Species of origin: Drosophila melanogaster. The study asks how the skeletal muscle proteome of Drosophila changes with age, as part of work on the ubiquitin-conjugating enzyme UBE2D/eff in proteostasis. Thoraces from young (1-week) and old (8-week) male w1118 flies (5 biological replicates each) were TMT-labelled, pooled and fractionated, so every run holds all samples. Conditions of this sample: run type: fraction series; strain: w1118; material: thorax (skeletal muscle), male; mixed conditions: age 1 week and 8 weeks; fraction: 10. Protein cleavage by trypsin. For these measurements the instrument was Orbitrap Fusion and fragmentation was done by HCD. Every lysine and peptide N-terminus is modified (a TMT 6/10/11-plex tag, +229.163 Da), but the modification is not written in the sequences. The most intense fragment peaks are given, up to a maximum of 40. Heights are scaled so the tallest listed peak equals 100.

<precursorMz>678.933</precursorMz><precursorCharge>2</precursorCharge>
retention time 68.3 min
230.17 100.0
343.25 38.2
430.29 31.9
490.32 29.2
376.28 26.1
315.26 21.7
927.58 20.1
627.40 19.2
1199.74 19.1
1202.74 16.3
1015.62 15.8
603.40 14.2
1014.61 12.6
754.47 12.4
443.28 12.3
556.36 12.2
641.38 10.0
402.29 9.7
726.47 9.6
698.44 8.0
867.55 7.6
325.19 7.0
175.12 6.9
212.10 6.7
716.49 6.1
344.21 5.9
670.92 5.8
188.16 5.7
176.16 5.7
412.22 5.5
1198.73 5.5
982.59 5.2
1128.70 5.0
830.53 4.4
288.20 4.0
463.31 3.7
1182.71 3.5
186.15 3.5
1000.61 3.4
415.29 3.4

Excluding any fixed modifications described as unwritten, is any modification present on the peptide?
No, there is none to report.

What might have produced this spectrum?
LSPNLINK
Reliability: high

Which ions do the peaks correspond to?
212.10 [int PN], 230.17 [whole tag], 315.26 [a1], 325.19 [int PNL], 343.25 [b1], 376.28 [y1], 402.29 [a2], 412.22 [int SPNL], 430.29 [b2], 490.32 [y2], 603.40 [y3], 641.38 [b4], 716.49 [y4], 726.47 [a5], 754.47 [b5], 830.53 [y5], 867.55 [b6], 927.58 [y6], 1014.61 [y7], 1015.62 [y7 M+1]